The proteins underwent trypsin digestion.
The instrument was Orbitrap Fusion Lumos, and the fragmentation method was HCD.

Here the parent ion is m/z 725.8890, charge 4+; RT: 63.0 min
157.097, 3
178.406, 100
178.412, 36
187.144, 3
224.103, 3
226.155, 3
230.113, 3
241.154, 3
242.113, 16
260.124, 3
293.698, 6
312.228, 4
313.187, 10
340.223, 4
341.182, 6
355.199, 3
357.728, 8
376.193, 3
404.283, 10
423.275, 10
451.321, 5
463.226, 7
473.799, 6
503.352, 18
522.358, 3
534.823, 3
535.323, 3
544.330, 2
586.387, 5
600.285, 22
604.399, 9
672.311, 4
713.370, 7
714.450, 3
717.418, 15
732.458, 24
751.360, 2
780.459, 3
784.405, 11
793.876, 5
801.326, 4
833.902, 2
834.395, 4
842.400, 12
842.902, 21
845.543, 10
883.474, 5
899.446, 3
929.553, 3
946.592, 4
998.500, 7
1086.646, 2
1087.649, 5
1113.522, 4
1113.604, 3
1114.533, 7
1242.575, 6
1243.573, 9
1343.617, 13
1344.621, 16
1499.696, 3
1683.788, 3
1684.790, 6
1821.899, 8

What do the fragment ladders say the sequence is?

The 4+ precursor at m/z 725.8890 corresponds to a neutral mass of 2899.527 Da.

The y ladder begins at 19.018 (water plus a proton) and is read from the C-terminus:
y? 376.193: +357.175 = a stretch of undetermined residues
y? 463.226: +87.033 = S
y? 600.285: +137.059 = H
y? 713.370: +113.085 = L/I
y? 784.405: +71.035 = A
y? 883.474: +99.069 = V
y? 998.500: +115.026 = D
y? 1113.522: +115.022 = D
y? 1242.575: +129.053 = E
y? 1343.617: +101.042 = T
y? 1499.696: +156.079 = a gap that could be G + V
y? 1683.788: +184.092 = a gap that could be P + S
Subtract the last y ion from the whole peptide (MH+): 1216.75 = a stretch of undetermined residues

Series: b; read from: N-terminus; start: a proton (1.007):
b1 404.283: +403.276 = V with the terminal +304.21
b2 503.352: +99.069 = V
b3 604.399: +101.047 = T
b4 732.458: +128.059 = Q
b5 845.543: +113.085 = L/I
b6 946.592: +101.049 = T

b 946.592 plus y 1683.788 differs from the neutral mass plus two protons by 271.16 = a stretch of undetermined residues

That gives [TMTpro]-VVTQLT[271.16][184.092][156.079]TEDDVALHS[357.175]; these steps do not settle the rest. Leu and Ile weigh the same, so both are written L.

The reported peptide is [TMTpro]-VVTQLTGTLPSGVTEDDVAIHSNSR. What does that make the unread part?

271.16 = GTL (calculated 271.153)
184.092 = PS (calculated 184.085)
156.079 = GV (calculated 156.090)
357.175 = NSR (calculated 357.176)
Total: 2899.521 Da calculated, 2899.527 Da from the precursor.

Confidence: 99%
Fragment assignments:
b4 732.458
y5 600.285
y16++ M+1 842.902
b2 503.352
y12 M+1 1344.621
internal PSG 242.113
y12 1343.617
y16++ 842.400
y7 784.405
b1 404.283
b5 845.543
b3 604.399
y6 713.370
y4 463.226
y9 998.500
internal PSGV 341.182
y11 1242.575
y8 883.474
y15++ 793.876
b3-H2O 586.387
y10 1113.522
y12++ 672.311
b6 946.592
internal TGT 260.124
internal LPSG 355.199
y16 1683.788
b4-H2O 714.450
internal PSG-H2O 224.103
y14 1499.696
y3 376.193
b8-H2O 1086.646